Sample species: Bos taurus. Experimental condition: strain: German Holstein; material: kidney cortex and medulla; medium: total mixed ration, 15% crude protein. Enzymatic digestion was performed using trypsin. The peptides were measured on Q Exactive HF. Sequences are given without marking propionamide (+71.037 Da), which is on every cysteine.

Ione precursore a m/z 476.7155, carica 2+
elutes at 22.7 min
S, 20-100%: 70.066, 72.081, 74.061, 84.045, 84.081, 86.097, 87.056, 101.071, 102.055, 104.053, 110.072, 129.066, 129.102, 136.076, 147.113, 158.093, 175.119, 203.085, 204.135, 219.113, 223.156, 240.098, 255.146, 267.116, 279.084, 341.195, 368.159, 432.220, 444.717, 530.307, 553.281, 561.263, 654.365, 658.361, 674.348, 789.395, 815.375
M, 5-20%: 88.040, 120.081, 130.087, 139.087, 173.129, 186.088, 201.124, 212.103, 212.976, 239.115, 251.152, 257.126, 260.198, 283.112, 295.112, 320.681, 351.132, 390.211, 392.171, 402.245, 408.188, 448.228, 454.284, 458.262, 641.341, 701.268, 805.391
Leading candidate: M[Oxidation]MLEQER
Match confidence: 95%
Molecular formula: C37H65N11O14S2
Calculated monoisotopic mass: 951.4154 Da
Error: +1.1 ppm
Matched intensity: 30%
Bonds covered: 5 of 6
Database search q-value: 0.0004
Taxon: Bos taurus
Precursor neutral mass: 951.416 Da
Order not shown by the fragments: Q5-E6
Interpreted peaks: y1 at 175.119, Imm-E-H2O at 84.045, Imm-L/I at 86.097, Imm-Q at 101.071, y5 at 674.348, y4 at 561.263, prec-CH4SO 2+ at 444.717, Imm-M at 104.053, y3 at 432.220, Imm-E at 102.055, y1-NH3 at 158.093, b2 at 279.084, b3 at 392.171, y6 at 805.391